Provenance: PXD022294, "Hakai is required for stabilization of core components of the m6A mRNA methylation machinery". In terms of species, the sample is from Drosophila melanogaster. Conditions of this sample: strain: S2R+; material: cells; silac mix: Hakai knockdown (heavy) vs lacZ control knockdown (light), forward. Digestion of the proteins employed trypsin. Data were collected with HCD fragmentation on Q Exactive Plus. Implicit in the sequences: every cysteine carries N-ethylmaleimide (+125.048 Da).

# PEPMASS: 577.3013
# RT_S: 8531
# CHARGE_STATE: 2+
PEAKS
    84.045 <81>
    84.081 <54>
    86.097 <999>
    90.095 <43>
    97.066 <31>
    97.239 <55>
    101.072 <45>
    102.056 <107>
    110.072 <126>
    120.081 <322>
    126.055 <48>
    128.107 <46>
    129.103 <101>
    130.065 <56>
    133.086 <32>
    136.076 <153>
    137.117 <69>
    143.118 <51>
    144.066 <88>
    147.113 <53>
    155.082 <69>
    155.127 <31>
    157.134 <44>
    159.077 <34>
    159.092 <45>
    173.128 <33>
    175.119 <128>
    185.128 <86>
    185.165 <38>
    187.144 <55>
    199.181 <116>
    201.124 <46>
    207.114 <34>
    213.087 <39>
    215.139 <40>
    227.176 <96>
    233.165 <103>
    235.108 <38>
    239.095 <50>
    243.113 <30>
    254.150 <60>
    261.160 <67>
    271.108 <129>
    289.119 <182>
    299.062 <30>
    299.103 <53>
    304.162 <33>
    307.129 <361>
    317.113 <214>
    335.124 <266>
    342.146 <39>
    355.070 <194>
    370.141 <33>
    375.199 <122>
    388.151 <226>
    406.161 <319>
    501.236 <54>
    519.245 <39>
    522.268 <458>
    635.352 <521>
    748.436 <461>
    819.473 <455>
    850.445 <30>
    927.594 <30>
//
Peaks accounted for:
  86.097 immonium L/I
  635.352 y5
  748.436 y6
  522.268 y4
  819.473 y7
  307.129 a2
  120.081 immonium F
  406.161 b3
  335.124 b2
  388.151 b3-H2O
  317.113 b2-H2O
  136.076 immonium Y
  175.119 y1
  375.199 y3
  199.181 int LL-CO
  102.056 immonium E
  233.165 int LF-CO
  227.176 int LL
  144.066 a1
  185.128 int AL
  84.045 immonium E-H2O
  261.160 int LF
  501.236 b4-H2O
  157.134 int AL-CO
  519.245 b4
  235.108 int YA
  207.114 int YA-CO
  304.162 y2
Peptide call: (ac)-EYALLFAER (confidence 50%) / other (confidence 50%)
Neutral mass: 1152.588 Da